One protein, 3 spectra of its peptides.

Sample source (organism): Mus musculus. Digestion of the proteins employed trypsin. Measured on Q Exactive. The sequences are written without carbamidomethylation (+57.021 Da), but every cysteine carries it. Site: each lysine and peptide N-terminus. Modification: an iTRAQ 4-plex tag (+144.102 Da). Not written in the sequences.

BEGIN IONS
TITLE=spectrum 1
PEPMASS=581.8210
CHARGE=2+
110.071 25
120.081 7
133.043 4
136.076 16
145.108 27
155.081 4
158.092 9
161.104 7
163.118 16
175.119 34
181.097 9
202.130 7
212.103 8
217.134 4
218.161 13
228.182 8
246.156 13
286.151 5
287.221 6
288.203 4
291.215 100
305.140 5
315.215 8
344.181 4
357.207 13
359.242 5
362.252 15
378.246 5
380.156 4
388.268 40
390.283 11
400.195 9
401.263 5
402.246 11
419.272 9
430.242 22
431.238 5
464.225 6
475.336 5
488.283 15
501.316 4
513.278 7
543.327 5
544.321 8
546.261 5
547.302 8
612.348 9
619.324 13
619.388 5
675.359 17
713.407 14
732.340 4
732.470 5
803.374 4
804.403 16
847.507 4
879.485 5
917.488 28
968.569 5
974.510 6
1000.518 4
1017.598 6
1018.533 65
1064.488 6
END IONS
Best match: TLEMLQQR
Chance of being right: 0.99
Marked peaks: 145.11 -> tag ion, 158.09 -> y1-17, 175.12 -> y1, 218.16 -> a1, 246.16 -> b1, 286.15 -> y2-17, 359.24 -> b2, 431.24 -> y3, 488.28 -> b3, 544.32 -> y4, 619.32 -> b4, 675.36 -> y5, 804.40 -> y6, 917.49 -> y7

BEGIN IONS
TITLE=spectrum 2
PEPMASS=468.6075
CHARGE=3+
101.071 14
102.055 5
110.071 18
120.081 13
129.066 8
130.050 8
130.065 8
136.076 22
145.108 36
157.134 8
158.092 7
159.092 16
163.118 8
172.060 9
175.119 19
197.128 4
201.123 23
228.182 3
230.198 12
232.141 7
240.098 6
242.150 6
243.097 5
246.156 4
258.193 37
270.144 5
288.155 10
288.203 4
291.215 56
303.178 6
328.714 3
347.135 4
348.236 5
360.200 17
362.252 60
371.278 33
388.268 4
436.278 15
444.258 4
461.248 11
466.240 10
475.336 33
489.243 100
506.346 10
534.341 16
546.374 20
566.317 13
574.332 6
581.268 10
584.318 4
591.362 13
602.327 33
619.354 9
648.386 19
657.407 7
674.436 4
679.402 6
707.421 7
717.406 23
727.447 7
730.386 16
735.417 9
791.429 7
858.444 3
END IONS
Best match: SAGELQQALAK
Chance of being right: 0.99
Marked peaks: 101.07 -> imm Q, 102.06 -> imm E, 145.11 -> tag ion, 232.14 -> b1, 291.22 -> y1, 303.18 -> b2, 360.20 -> b3, 362.25 -> y2, 461.25 -> a4, 475.34 -> y3, 489.24 -> b4, 546.37 -> y4, 574.33 -> a5, 584.32 -> b5-18, 602.33 -> b5, 657.41 -> y5-17, 674.44 -> y5, 730.39 -> b6, 858.44 -> b7

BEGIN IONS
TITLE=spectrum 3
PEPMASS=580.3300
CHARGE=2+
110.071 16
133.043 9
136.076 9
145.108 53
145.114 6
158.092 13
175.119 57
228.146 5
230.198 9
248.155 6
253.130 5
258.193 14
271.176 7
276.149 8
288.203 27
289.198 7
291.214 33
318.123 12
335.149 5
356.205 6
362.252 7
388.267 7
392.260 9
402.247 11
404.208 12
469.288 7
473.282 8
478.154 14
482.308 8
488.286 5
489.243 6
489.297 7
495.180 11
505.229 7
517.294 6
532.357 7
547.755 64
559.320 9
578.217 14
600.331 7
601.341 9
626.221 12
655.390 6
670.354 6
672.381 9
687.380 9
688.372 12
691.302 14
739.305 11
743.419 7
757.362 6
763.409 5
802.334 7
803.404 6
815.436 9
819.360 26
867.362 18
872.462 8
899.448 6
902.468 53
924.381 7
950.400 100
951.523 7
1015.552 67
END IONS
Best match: LSQQAAELR
Chance of being right: 0.99
Marked peaks: 145.11 -> tag ion, 158.09 -> y1-17, 175.12 -> y1, 230.20 -> a1, 258.19 -> b1, 271.18 -> y2-17, 288.20 -> y2, 473.28 -> b3, 488.29 -> y4, 559.32 -> y5, 601.34 -> b4, 670.35 -> y6-17, 672.38 -> b5, 687.38 -> y6, 743.42 -> b6, 815.44 -> y7, 872.46 -> b7, 902.47 -> y8

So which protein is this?
Golgin subfamily A member 4 (Golga4, Q91VW5).